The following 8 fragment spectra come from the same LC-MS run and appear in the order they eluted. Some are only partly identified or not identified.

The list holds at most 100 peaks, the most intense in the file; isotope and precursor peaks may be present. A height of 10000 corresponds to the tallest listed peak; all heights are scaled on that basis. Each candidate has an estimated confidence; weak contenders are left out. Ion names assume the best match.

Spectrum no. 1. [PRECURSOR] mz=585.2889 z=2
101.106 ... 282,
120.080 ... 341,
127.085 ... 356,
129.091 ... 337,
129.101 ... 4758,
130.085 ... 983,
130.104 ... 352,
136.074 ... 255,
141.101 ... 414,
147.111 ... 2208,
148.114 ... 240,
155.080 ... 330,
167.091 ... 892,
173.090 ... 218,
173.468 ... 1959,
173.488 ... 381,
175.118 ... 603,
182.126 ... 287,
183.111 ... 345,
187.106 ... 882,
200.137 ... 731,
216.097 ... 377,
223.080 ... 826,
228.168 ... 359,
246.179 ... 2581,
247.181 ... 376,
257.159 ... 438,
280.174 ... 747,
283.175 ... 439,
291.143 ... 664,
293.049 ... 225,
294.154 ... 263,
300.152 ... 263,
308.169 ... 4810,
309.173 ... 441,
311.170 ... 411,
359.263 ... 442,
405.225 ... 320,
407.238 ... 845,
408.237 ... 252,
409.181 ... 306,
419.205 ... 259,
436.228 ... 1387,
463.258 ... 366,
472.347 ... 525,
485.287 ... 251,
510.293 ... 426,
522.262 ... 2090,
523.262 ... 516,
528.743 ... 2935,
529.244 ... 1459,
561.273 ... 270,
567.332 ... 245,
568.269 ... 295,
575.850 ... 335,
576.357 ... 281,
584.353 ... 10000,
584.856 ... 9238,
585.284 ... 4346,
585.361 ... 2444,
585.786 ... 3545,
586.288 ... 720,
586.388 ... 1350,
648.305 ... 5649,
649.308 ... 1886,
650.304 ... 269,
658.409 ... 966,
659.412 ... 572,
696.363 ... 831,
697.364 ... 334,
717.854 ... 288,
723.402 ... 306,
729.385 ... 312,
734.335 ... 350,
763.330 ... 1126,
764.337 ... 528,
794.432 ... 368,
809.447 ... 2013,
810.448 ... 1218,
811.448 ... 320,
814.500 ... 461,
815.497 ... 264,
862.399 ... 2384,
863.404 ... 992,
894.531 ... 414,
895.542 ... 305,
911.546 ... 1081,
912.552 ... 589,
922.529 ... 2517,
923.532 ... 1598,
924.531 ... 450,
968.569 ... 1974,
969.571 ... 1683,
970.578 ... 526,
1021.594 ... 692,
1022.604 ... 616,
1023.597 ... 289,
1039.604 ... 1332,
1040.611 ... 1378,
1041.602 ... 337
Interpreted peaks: 175.12 (y1+ +R); 436.23 (y3+ +NF); 648.31 (y5+ +PD); 763.33 (y6+ +D); 862.40 (y7+ +V); 528.74 (y8++ +H[Carbamidomethyl]); 308.17 (b2+ +LH[Carbamidomethyl]); 407.24 (b3+ +V); 522.26 (b4+ +D); 734.34 (b6+ +PD); 419.21 (y3-NH3+); 280.17 (a2+); 585.28 (precursor++); 409.18 (internal H[Carbamidomethyl]VD); 120.08 (immonium F); 309.17 (b2+ isotope); 408.24 (b3+ isotope); 523.26 (b4+ isotope); 529.24 (y8++ isotope); 585.79 (precursor++ isotope); 586.29 (precursor++ 2nd isotope); 649.31 (y5+ isotope); 764.34 (y6+ isotope); 863.40 (y7+ isotope)
Candidate: LH[Carbamidomethyl]VDPDNFR (uncertain)

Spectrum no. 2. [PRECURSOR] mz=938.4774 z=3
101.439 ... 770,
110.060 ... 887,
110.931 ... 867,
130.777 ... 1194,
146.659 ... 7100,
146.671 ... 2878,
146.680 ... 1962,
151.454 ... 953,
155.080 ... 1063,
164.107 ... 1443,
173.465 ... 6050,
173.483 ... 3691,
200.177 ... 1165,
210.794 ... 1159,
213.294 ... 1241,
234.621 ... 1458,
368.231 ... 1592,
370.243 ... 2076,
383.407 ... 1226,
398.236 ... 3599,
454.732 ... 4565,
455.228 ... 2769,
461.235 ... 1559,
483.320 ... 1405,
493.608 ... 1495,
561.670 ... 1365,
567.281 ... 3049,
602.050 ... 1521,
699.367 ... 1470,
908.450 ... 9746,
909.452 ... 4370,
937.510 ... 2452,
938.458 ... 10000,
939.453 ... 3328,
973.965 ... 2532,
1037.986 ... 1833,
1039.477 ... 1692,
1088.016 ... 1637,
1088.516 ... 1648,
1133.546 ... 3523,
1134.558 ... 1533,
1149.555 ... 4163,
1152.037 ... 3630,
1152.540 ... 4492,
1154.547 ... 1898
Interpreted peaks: 908.45 (y10+); 454.73 (y10++); 1133.55 (y13+ +PGA); 567.28 (y13++); 1088.02 (y25++); 1152.04 (y27++ +GA); 398.24 (b5+); 370.24 (a5+); 909.45 (y10+ isotope); 1088.52 (y25++ isotope); 1134.56 (y13+ isotope); 1152.54 (y27++ isotope)
Candidate: GVIGAIGATGAP[Oxidation]GKDGDVGAPGAPGPAGPAGER (outside chance) / GVIGAIGATGAPGKDGDVGAP[Oxidation]GAPGPAGPAGER (outside chance)

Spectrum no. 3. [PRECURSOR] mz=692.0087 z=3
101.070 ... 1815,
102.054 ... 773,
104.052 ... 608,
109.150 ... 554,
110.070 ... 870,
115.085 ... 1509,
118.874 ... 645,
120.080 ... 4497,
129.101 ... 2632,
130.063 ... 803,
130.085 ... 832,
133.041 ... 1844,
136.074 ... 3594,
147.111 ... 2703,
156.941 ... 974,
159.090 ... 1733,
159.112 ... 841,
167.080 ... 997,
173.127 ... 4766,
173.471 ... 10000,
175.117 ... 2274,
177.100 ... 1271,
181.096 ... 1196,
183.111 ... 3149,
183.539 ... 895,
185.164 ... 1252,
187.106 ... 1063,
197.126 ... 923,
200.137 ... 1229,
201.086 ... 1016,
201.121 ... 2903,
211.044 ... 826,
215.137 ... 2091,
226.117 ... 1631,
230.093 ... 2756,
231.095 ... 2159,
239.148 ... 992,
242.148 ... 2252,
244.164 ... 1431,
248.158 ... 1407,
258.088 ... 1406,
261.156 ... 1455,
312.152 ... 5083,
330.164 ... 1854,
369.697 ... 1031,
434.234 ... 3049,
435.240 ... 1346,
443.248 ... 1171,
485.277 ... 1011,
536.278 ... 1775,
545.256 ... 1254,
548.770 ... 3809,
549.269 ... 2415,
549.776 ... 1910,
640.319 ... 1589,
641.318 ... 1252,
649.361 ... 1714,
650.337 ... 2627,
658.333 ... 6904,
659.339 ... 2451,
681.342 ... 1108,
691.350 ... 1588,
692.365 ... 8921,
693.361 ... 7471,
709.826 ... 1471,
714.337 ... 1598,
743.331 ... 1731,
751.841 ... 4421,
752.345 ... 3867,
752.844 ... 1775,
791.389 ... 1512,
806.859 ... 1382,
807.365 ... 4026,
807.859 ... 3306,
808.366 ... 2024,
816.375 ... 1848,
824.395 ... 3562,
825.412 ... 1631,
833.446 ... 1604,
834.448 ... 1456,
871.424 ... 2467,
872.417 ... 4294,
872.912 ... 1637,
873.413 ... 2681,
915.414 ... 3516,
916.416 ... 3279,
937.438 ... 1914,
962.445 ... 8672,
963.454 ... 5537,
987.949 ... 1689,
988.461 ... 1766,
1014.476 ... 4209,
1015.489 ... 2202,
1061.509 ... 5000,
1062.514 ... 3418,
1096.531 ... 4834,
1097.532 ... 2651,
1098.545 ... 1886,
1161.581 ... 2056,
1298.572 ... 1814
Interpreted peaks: 175.12 (y1+ +R); 743.33 (y5+); 871.42 (y6+ +K); 1096.53 (y8+ +PQ); 548.77 (y8++); 1298.57 (y10+ +SD); 751.84 (y12++ +GF); 872.42 (y14++ +IQ); 201.12 (b2+ +VT); 330.16 (b3+ +E); 443.25 (b4+ +I); 714.34 (y11-H2O++); 806.86 (y13-H2O++); 807.37 (y13-NH3++); 183.11 (b2-H2O+); 312.15 (b3-H2O+); 173.13 (a2+); 101.07 (immonium Q); 102.05 (immonium E); 120.08 (immonium F); 136.07 (immonium Y); 549.27 (y8++ isotope); 549.78 (y8++ 2nd isotope); 752.35 (y12++ isotope); 752.84 (y12++ 2nd isotope); 807.86 (y13-NH3++ isotope); 808.37 (y13-NH3++ 2nd isotope); 872.91 (y14++ isotope); 873.41 (y14++ 2nd isotope); 1097.53 (y8+ isotope); 1098.55 (y8+ 2nd isotope)
Candidate: VTEIQGFSDPQKEEYFR isolated at M+1 (probable)

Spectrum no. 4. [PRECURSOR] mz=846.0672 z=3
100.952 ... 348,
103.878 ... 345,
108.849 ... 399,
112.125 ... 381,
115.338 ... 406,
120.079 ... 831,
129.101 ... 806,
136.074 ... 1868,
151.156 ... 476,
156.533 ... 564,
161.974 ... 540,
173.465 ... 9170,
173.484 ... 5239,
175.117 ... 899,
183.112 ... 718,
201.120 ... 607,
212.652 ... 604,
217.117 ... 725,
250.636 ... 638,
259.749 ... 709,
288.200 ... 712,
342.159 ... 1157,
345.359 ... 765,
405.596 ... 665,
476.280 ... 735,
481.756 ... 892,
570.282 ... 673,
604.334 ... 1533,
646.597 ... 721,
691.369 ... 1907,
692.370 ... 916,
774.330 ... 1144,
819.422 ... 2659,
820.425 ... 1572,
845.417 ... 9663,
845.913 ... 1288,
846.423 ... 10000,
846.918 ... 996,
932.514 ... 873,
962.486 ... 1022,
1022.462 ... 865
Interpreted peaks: 175.12 (y1+ +R); 476.28 (y4+ +TTV); 604.33 (y6+ +GA); 691.37 (y7+ +S); 819.42 (y8+ +Q); 932.51 (y9+ +I); 201.12 (b2+ +VT); 1022.46 (b8+); 183.11 (b2-H2O+); 136.07 (immonium Y); 692.37 (y7+ isotope); 820.43 (y8+ isotope)
Candidate: VTEWQQSYYGTDSGIQSGATTVR isolated at M+2 (probable)

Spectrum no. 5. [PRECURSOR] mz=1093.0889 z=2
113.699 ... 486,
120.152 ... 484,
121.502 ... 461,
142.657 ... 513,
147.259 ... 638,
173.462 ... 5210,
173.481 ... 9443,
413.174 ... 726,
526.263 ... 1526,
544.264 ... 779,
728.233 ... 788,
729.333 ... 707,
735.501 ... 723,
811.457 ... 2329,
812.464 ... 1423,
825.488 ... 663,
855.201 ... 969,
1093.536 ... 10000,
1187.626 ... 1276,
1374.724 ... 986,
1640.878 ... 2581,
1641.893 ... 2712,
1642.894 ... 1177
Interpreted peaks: 811.46 (y8+); 1187.63 (y12+); 1640.88 (y17+); 544.26 (b6+); 413.17 (b5-H2O+); 526.26 (b6-H2O+); 812.46 (y8+ isotope); 1641.89 (y17+ isotope); 1642.89 (y17+ 2nd isotope)
Candidate: AANSSLPVASVATGFPAGQTPLK isolated at M+1 (uncertain)

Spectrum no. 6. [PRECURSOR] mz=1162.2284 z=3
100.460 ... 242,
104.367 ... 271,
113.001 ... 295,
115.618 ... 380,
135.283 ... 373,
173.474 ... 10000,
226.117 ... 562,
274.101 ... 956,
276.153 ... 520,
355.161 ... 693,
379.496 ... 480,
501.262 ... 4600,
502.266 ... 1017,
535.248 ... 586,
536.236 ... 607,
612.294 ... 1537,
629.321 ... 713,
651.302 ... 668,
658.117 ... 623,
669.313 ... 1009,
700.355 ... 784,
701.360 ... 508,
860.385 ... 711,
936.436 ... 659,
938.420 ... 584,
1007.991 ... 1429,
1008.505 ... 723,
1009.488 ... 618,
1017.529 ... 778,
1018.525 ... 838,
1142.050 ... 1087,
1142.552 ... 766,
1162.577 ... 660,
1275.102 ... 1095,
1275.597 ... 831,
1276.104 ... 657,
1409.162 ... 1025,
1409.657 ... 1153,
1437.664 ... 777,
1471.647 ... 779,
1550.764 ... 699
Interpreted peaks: 276.15 (y2+ +EK); 501.26 (y4+ +PQ); 629.32 (y5+ +Q); 700.36 (y6+ +A); 1017.53 (y9+ +GFI); 1007.99 (y20++); 1275.10 (y26++); 274.10 (b3+ +SGE); 612.29 (b7+); 669.31 (b8+ +G); 936.44 (b11+ +P[Oxidation]PG); 651.30 (b8-H2O+); 226.12 (internal GPA); 355.16 (internal PQE); 535.25 (internal P[Oxidation]PGPP[Oxidation]G); 502.27 (y4+ isotope); 701.36 (y6+ isotope); 1018.53 (y9+ isotope); 1275.60 (y26++ isotope); 1276.10 (y26++ 2nd isotope)
Candidate: SGEIGPAGP[Oxidation]PGPP[Oxidation]GPP[Oxidation]GP[Oxidation]PGPSGGGFDIGFIAQPQEK (outside chance) / SGEIGPAGPP[Oxidation]GP[Oxidation]P[Oxidation]GPPGP[Oxidation]PGPSGGGFDIGFIAQPQEK (outside chance) / SGEIGPAGP[Oxidation]PGP[Oxidation]P[Oxidation]GPPGPP[Oxidation]GPSGGGFDIGFIAQPQEK (outside chance)

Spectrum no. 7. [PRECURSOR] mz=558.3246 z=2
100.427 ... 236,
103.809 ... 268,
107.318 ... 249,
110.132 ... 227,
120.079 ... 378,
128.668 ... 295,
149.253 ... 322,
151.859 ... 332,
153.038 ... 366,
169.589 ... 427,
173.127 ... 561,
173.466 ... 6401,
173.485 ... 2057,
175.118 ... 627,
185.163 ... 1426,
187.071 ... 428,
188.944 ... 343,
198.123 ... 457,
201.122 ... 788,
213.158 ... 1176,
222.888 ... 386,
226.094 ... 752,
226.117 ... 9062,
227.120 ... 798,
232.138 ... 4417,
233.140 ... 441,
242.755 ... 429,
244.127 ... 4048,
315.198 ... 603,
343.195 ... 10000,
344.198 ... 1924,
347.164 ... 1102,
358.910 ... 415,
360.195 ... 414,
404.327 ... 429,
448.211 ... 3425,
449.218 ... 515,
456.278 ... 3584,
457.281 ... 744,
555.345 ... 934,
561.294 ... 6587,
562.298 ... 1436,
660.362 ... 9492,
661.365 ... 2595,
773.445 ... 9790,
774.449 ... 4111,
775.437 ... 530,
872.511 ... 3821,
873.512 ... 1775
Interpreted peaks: 175.12 (y1+ +R); 232.14 (y2+ +G); 347.16 (y3+ +D); 448.21 (y4+ +T); 561.29 (y5+ +L); 660.36 (y6+ +V); 773.45 (y7+ +L); 872.51 (y8+ +V); 244.13 (b2+ +[Carbamyl]-SI); 343.20 (b3+ +V); 456.28 (b4+ +L); 555.35 (b5+ +V); 226.12 (b2-H2O+); 315.20 (a3+); 185.16 (internal IV-CO); 213.16 (internal IV); 227.12 (b2-H2O+ isotope); 233.14 (y2+ isotope); 344.20 (b3+ isotope); 449.22 (y4+ isotope); 457.28 (b4+ isotope); 562.30 (y5+ isotope); 661.37 (y6+ isotope); 774.45 (y7+ isotope); 873.51 (y8+ isotope)
Candidate: [Carbamyl]-SIVLVLTDGR (probable)

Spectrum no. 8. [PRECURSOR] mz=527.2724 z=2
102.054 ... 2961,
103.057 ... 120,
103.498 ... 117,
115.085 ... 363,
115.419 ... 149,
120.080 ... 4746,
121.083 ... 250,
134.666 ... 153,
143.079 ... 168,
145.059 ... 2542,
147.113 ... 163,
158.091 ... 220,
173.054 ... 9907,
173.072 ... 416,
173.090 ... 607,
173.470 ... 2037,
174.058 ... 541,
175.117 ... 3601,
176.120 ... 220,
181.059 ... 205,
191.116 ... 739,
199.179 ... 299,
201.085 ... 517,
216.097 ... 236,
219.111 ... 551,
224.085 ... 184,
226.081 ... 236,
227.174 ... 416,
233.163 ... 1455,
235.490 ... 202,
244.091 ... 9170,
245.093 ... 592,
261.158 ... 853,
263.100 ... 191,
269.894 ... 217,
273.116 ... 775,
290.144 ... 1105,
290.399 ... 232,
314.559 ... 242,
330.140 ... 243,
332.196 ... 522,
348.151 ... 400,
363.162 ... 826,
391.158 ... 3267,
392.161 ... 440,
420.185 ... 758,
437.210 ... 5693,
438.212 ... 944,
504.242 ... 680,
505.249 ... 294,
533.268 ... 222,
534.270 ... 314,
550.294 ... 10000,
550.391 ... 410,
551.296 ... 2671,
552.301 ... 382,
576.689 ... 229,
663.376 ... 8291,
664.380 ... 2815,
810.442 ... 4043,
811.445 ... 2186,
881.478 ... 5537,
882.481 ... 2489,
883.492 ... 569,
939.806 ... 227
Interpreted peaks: 175.12 (y1+ +R); 290.14 (y2+ +D); 437.21 (y3+ +F); 550.29 (y4+ +L); 663.38 (y5+ +L); 810.44 (y6+ +F); 881.48 (y7+ +A); 173.05 (b1+ +[Carbamyl]-E); 244.09 (b2+ +A); 391.16 (b3+ +F); 504.24 (b4+ +L); 158.09 (y1-NH3+); 273.12 (y2-NH3+); 420.19 (y3-NH3+); 533.27 (y4-NH3+); 226.08 (b2-H2O+); 145.06 (a1+); 216.10 (a2+); 363.16 (a3+); 191.12 (internal AF-CO); 199.18 (internal LL-CO); 219.11 (internal AF); 227.17 (internal LL); 233.16 (internal FL-CO); 261.16 (internal FL); 263.10 (internal FD); 332.20 (internal AFL); 102.05 (immonium E); 120.08 (immonium F); 103.06 (immonium E isotope); 121.08 (immonium F isotope); 176.12 (y1+ isotope); 245.09 (b2+ isotope); 392.16 (b3+ isotope); 438.21 (y3+ isotope); 505.25 (b4+ isotope); 551.30 (y4+ isotope); 552.30 (y4+ 2nd isotope); 664.38 (y5+ isotope); 811.45 (y6+ isotope); 882.48 (y7+ isotope); 883.49 (y7+ 2nd isotope)
Candidate: [Carbamyl]-EAFLLFDR (probable)

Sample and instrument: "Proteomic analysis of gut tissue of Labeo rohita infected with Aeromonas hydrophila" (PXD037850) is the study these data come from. organism=Labeo rohita. Proteolysis was carried out with trypsin. Mass spectrometer: Orbitrap Fusion. Fragmentation method: HCD.